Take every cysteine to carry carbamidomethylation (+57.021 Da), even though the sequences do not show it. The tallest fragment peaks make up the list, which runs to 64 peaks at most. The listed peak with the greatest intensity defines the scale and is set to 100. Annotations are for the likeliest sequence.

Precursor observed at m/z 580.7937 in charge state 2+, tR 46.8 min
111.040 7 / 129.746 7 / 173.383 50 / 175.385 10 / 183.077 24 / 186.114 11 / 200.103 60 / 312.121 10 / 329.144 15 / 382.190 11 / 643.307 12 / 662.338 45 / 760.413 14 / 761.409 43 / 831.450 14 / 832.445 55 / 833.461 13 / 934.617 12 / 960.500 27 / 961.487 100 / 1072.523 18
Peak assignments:
* 662.338 = y6
* 761.409 = y7
* 832.445 = y8
* 961.487 = y9
* 200.103 = b2
* 329.144 = b3
* 1072.523 = y10-NH3
* 183.077 = b2-NH3
* 312.121 = b3-NH3
Candidate: AQEAVSQ[+0.9840]LADK
Probability: 0.85
Other possibilities: nothing close
Mods: deamidation on Q7; Formula: C48H81N13O20; Calculated monoisotopic mass: 1159.5721 Da; Organism: Ferrimicrobium acidiphilum; Precursor neutral mass: 1159.573 Da

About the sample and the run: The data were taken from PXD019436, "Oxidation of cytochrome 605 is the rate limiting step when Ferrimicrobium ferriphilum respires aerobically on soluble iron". The analysed material came from Ferrimicrobium acidiphilum DSM 19497. Sample conditions: strain: DSM 19497; material: cells. Proteolysis was carried out with trypsin. MS2 spectra: HCD, acquired on Orbitrap Fusion.